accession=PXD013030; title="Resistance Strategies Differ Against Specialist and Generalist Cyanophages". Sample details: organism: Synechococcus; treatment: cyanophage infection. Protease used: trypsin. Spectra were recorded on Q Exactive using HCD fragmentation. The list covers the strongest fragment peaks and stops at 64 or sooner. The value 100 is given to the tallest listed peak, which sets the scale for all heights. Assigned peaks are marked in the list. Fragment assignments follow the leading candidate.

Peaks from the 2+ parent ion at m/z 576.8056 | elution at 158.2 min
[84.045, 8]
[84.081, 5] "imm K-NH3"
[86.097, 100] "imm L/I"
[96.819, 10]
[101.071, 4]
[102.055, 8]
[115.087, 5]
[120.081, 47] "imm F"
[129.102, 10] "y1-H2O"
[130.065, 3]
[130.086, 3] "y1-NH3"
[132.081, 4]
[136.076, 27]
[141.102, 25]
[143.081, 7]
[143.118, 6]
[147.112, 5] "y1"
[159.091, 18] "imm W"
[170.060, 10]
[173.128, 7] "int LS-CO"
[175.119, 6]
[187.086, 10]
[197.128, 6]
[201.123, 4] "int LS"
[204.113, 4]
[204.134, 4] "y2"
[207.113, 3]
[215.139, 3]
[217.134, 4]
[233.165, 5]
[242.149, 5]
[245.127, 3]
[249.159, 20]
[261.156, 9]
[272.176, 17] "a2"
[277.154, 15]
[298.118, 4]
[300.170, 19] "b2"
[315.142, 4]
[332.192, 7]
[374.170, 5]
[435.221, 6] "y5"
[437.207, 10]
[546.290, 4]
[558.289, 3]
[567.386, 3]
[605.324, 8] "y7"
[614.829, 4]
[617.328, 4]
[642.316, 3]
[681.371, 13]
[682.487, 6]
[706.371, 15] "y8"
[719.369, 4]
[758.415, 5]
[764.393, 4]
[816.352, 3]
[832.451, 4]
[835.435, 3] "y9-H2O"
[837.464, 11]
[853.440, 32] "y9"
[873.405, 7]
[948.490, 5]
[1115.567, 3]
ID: LWFTGLSGSGK, almost certain
Share of listed intensity explained: 48%
Backbone bonds with an ion: 6 of 10
Cleavage: one end was not made by the enzyme
Order taken from the database: L1-W2, G5-L6, S7-S9